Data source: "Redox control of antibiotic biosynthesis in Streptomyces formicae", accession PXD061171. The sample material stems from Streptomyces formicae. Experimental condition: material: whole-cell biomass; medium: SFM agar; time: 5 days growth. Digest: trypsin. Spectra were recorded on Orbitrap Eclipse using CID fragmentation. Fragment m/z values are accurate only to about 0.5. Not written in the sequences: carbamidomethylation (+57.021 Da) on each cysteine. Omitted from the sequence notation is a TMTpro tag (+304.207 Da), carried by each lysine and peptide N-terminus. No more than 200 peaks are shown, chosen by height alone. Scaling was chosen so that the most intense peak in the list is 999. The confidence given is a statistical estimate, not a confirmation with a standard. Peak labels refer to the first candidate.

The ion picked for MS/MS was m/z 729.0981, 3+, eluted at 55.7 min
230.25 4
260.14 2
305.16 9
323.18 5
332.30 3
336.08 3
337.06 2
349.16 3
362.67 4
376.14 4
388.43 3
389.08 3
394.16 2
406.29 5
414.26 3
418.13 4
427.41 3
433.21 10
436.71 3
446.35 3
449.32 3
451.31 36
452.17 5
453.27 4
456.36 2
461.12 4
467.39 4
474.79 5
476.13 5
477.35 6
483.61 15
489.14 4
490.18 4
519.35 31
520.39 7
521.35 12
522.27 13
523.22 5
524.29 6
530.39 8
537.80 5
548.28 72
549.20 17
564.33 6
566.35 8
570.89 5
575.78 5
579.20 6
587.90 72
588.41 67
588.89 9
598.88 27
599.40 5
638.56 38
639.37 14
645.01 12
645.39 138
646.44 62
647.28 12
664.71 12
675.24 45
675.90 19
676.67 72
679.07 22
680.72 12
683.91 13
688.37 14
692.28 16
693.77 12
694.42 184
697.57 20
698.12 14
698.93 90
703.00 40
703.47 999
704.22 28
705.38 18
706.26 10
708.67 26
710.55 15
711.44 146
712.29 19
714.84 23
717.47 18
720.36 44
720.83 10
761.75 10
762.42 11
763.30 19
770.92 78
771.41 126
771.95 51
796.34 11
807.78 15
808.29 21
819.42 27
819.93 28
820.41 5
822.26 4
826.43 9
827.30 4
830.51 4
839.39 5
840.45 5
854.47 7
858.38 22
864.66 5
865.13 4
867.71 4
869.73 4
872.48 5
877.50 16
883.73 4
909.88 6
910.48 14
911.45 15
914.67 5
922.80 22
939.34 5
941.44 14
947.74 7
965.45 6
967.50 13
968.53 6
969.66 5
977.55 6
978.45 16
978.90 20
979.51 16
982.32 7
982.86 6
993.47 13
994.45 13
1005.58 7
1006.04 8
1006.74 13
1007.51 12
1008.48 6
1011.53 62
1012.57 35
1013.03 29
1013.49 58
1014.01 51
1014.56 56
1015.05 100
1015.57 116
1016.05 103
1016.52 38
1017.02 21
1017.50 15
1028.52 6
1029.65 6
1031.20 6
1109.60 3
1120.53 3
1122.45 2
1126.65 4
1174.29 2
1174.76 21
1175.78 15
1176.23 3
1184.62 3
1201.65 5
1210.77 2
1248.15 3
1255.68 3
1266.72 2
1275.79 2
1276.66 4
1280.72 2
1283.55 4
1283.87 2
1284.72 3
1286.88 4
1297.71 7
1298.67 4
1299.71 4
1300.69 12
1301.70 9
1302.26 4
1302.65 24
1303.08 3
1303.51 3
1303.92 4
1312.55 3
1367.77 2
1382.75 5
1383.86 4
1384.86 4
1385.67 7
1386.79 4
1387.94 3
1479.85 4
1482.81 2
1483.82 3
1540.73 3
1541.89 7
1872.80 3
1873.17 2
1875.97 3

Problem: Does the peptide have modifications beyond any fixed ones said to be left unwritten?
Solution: No, none.

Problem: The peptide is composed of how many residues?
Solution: Number of residues: 11.

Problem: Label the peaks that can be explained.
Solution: y3 645.39 | b8^2 771.41 | y5^2 587.90 | b6 1011.53 | y3+i 646.44 | y7-H2O^2 703.00 | y6^2 638.56 | y1 451.31 | b6+i 1012.57 | y5 1174.76 | y5+i 1175.78 | y1+i 452.17

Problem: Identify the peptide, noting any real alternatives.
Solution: QDSQFTPKPPK [0.99]

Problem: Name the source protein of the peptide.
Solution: DNA polymerase III epsilon subunit (KY5_2824, A0A291Q889), residues 199 to 209.

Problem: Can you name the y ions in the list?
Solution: y1, y3, y5 and y6.